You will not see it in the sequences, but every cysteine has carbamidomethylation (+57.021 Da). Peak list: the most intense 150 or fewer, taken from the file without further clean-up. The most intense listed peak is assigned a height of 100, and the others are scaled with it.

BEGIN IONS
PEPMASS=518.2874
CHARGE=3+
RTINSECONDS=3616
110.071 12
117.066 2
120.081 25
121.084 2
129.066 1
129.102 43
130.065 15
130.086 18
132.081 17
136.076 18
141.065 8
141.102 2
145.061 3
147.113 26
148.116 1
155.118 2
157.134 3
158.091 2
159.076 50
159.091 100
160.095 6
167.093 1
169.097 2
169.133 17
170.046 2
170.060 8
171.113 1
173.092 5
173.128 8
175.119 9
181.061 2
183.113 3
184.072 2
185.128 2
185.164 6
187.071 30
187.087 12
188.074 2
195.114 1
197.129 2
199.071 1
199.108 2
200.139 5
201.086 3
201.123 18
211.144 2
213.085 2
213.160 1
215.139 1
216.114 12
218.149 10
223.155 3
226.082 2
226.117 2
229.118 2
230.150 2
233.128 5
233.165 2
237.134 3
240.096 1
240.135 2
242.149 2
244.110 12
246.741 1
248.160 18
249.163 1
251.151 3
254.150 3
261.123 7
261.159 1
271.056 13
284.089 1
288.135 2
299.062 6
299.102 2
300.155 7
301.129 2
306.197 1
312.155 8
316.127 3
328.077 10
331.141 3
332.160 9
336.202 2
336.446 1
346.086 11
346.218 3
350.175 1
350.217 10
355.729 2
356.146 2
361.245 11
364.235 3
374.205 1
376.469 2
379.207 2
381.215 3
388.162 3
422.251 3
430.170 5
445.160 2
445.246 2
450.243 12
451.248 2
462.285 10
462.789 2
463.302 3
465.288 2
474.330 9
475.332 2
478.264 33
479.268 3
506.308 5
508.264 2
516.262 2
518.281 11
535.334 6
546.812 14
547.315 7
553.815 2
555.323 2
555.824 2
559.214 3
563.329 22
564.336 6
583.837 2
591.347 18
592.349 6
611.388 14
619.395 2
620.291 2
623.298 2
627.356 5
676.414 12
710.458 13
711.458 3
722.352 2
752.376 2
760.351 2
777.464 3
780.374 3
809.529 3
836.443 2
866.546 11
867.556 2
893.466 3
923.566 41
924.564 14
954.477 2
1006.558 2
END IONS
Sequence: DAISGWGGVVHIITK [secure]
Modifications: none
Elemental formula: C71H113N19O20
Precursor mass error: -0.4 ppm
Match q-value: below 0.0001
Order not shown by the fragments: D1-A2
Ion assignments: imm W = 159.091, a2 = 159.076, y1-H2O = 129.102, y9 = 923.566, b2 = 187.071, y1 = 147.113, int(IS) = 201.123, y2 = 248.160, y1-NH3 = 130.086, y5 = 611.388, y10-NH3 2+ = 546.812, y9 13C = 924.564, y6 = 710.458, imm H = 110.071, y8 = 866.546, y3 = 361.245, int(VHI) = 350.217, y9 2+ = 462.285, y4 = 474.330, int(IS-CO) = 173.128, b3 = 300.155, y10-NH3 2+ 13C = 547.315, imm W 13C = 160.095, y12 2+ = 627.356, int(HI) = 251.151, int(SG) = 145.061, int(AI-CO) = 157.134, y7 = 809.529, int(VH) = 237.134, int(SGWG) = 388.162, int(VHII) = 463.302, int(HI-CO) = 223.155, int(IS-H2O) = 183.113, int(SGW) = 331.141, int(HII) = 364.235, y6 13C = 711.458, int(AI) = 185.128, y2-H2O = 230.150, int(GWG) = 301.129, y9 2+ 13C = 462.789, y4 13C = 475.332, y10 2+ = 555.323, int(VVH) = 336.202, y10 2+ 13C = 555.824, int(IT-H2O) = 197.129, y8 13C = 867.556, y6 2+ = 355.729, y11 2+ = 583.837, b2 13C = 188.074, int(SG-CO) = 117.066, y2 13C = 249.163, y5 2+ = 306.197, y1 13C = 148.116, int(IT) = 215.139

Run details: Sample: Phaeodactylum tricornutum. Sample conditions: material: cells. Proteins were digested with trypsin. Data acquired on Q Exactive Plus.